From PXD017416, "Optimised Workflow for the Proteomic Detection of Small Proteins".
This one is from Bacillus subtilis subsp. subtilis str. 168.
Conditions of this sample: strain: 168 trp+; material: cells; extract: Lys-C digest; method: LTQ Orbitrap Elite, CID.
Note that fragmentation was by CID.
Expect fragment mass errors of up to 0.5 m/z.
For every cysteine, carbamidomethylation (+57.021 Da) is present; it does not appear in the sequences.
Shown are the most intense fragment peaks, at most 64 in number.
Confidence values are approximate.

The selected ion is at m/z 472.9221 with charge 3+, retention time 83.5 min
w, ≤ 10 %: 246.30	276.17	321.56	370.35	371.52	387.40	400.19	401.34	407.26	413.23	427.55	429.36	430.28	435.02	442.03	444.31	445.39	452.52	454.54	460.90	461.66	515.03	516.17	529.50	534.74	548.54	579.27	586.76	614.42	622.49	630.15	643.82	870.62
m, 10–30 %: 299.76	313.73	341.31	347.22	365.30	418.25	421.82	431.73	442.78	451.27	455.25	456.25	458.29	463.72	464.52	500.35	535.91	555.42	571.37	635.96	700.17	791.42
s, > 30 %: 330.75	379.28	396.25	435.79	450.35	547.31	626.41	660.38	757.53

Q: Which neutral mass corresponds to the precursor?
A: Result 1415.744 Da; calc: (m/z − 1.00728) × 3.

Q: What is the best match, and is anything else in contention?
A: DRIGLAMIEAAEK
Probability: 0.99

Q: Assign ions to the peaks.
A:
* 276.17 = y2
* 313.73 = b6²⁺
* 330.75 = y6²⁺
* 347.22 = y3
* 379.28 = b7²⁺
* 396.25 = y7²⁺
* 418.25 = y4
* 431.73 = y8²⁺
* 435.79 = b8²⁺
* 500.35 = b9²⁺
* 535.91 = b10²⁺
* 547.31 = y5
* 555.42 = b5
* 571.37 = b11²⁺
* 626.41 = b6
* 635.96 = b12²⁺
* 660.38 = y6
* 757.53 = b7
* 791.42 = y7
* 870.62 = b8

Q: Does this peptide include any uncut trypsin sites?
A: Cleavage did not occur after R2; the total is 1.